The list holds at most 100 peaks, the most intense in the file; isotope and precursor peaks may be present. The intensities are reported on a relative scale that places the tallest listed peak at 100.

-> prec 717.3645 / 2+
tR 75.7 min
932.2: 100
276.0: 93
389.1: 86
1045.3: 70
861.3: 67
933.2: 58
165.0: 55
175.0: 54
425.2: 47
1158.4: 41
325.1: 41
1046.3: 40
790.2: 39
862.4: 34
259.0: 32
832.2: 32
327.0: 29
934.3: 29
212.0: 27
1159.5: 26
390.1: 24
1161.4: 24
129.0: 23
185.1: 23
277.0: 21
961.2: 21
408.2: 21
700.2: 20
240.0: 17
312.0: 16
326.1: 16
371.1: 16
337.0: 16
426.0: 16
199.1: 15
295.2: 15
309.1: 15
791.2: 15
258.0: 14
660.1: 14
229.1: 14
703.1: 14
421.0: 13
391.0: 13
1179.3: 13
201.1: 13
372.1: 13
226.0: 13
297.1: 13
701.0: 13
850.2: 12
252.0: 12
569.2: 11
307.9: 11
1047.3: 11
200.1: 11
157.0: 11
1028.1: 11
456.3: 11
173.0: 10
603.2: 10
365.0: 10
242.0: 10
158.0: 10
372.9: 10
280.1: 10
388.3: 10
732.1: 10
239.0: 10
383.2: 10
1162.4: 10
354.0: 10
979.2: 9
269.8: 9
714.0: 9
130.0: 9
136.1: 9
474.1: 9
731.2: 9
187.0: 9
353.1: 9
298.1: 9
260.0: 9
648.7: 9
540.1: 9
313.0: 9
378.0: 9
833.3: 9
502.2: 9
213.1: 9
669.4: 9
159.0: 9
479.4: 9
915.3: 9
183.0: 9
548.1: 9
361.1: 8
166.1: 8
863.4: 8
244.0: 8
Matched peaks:
mz,ion
932.2,y8
276.0,b2
389.1,b3
1045.3,y9
861.3,y7
933.2,y8 isotope
175.0,y1
425.2,y3
1158.4,y10
1046.3,y9 isotope
790.2,y6
862.4,y7 isotope
259.0,b2-NH3
1159.5,y10 isotope
390.1,b3 isotope
312.0,y2
371.1,b3-H2O
426.0,y3 isotope
791.2,y6 isotope
258.0,b2-H2O
136.1,Y immonium
731.2,b7
540.1,y4
502.2,b4
915.3,y8-NH3
361.1,a3
Shortlist:
* M(ox)QLLAASYDLHR (99%)
Monoisotopic mass: 1432.7133 Da
Explained intensity: 48%
Bond coverage: 10 of 11
Protein: Spectrin beta chain, erythrocytic (SPTB, P11277)
Residues: 1790-1801
Species: Homo sapiens
Observed mass: 1432.714 Da

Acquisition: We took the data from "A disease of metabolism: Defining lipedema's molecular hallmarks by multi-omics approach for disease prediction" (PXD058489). This sample is of Homo sapiens origin. Experimental condition: run type: fraction series; material: subcutaneous adipose tissue; fraction: gel slice 1. The digestion used trypsin. Measurements were performed with Orbitrap Fusion Lumos as the instrument. Fragment m/z values are accurate only to about 0.5.